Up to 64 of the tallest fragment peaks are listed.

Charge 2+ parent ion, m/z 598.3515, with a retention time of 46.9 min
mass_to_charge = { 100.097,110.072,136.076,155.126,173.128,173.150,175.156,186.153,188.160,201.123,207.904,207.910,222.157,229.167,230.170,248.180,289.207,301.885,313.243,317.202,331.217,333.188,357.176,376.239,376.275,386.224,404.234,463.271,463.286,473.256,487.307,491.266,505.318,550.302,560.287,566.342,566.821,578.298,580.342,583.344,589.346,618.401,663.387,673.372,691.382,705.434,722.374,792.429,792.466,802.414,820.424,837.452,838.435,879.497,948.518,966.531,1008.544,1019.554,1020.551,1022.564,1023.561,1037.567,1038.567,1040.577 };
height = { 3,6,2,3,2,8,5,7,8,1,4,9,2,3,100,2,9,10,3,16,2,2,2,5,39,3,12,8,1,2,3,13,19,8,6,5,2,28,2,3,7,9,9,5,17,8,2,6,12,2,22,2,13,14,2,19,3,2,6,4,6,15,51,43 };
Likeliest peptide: [+229.1629]-SSSELSK[+229.1629] (prob. 75%); another sequence or form (prob. 25%)
Peak labels:
  230.170 tag ion
  376.275 y1
  820.424 b6
  317.202 b1
  879.497 y6
  491.266 b3
  404.234 b2
  792.466 y5
  289.207 a1
  463.271 a3
  705.434 y4
  589.346 precursor-H2O 2+
  792.429 a6
  376.239 a2
  386.224 b2-H2O
  473.256 b3-H2O
  802.414 b6-H2O

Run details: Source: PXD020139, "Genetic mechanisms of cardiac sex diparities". The sample comes from Mus musculus. The sample: material: heart; mixed conditions: sexes and strains or genotypes in one TMT set; fraction: 3. Proteolysis was carried out with trypsin. Peptides were fragmented with HCD and the spectra were recorded on Q Exactive HF.